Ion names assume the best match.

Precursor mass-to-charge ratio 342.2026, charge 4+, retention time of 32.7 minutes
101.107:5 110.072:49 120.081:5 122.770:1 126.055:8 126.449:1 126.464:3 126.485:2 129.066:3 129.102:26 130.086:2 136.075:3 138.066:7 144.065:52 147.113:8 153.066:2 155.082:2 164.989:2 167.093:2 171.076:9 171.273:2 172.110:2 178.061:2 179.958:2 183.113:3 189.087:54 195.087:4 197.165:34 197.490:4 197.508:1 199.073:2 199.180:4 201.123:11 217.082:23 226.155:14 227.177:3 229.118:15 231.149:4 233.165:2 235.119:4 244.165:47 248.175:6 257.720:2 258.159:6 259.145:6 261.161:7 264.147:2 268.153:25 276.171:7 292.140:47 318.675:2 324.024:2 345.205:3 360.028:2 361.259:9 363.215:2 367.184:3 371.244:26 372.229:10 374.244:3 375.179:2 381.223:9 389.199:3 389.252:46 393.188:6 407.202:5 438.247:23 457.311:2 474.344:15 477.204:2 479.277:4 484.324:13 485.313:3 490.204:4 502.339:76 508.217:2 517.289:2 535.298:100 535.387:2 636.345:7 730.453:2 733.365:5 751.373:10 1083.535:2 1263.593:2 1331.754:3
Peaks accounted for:
101.107 → a1
110.072 → immonium H
120.081 → immonium F
129.102 → y1-H2O
130.086 → y1-NH3
147.113 → y1
155.082 → int PG
167.093 → int GH-CO
189.087 → int DT-CO
195.087 → int GH
199.073 → int DT-H2O
199.180 → int LL-CO
201.123 → int ID-CO
217.082 → int DT
226.155 → y2-H2O
227.177 → int LL
229.118 → int ID
233.165 → int FL-CO
235.119 → int HP
244.165 → y2
248.175 → a2
258.159 → b2-H2O
259.145 → b2-NH3
261.161 → int FL
268.153 → y5 2+
276.171 → b2
292.140 → int PGH
318.675 → y6 2+
361.259 → a3
363.215 → y3-H2O
367.184 → y7-H2O 2+
371.244 → b3-H2O
372.229 → b3-NH3
374.244 → int FLL
381.223 → y3
389.252 → b3
393.188 → int TPGH
438.247 → y4
474.344 → a4
484.324 → b4-H2O
485.313 → b4-NH3
502.339 → b4
535.298 → y5
636.345 → y6
730.453 → b6
733.365 → y7-H2O
751.373 → y7
Shortlist:
  KFLLIDTPGHPK (0.99)
Elemental formula: C65H104N16O16
Monoisotopic mass: 1364.7816 Da
Mass error: -0.2 ppm
Matched intensity: 80%
Source protein: Signal recognition particle receptor subunit beta (SMACR_09603, A0A8S8ZKY3)
Protein positions: 159-170
Neutral mass: 1364.781 Da
Residues whose order the peaks leave open: K1-F2

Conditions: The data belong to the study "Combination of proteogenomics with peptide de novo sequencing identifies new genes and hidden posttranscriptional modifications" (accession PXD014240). Sample species: Sordaria macrospora. Digestion of the proteins employed trypsin.